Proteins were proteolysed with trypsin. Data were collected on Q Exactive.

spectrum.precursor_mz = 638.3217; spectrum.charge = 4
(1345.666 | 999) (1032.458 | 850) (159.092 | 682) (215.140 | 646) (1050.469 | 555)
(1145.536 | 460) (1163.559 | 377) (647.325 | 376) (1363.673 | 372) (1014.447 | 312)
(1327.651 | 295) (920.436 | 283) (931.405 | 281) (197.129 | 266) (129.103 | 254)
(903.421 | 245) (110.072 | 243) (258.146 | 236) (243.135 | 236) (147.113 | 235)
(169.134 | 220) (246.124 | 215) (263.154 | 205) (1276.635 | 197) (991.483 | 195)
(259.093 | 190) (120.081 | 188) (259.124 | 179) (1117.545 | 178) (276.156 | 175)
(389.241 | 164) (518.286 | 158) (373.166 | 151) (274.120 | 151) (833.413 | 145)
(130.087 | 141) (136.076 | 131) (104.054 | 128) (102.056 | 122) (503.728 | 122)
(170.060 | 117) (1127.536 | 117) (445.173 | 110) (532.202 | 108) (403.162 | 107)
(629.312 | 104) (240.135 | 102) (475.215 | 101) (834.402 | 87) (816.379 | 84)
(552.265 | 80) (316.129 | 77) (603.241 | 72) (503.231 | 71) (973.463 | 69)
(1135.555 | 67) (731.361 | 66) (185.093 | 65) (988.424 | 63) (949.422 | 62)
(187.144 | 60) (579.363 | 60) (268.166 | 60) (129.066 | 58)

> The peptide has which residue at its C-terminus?
The residue is lysine (K).

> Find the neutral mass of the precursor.
Applying (m/z − 1.00728) × 4 yields 2549.258 Da.

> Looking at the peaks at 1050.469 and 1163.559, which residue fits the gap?
The residue mass of leucine or isoleucine (L/I) is 113.084, which matches the gap of 113.090.

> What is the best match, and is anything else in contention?
EIMSHVDHTLLSPVASWEEIEK (0.99)

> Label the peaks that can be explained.
1345.666 → b12-H2O
1032.458 → b9-H2O
159.092 → immonium W
215.140 → a2
1050.469 → b9
1145.536 → b10-H2O
1163.559 → b10
647.325 → y5
1363.673 → b12
920.436 → y7
931.405 → b8-H2O
197.129 → internal PV
129.103 → y1-H2O
903.421 → y7-NH3
110.072 → immonium H
258.146 → y2-H2O
243.135 → b2
147.113 → y1
169.134 → internal PV-CO
246.124 → internal SW-CO
1276.635 → b11
991.483 → y8
259.093 → internal EE
276.156 → y2
389.241 → y3
518.286 → y4
274.120 → internal SW
833.413 → y6
130.087 → y1-NH3
104.054 → immonium M
102.056 → a1
445.173 → internal WEE
532.202 → internal SWEE
403.162 → internal SWE
629.312 → y5-H2O
475.215 → b8++
816.379 → y6-NH3
316.129 → internal WE
973.463 → y8-H2O
1135.555 → a10
185.093 → internal SP
949.422 → b8
268.166 → internal PVA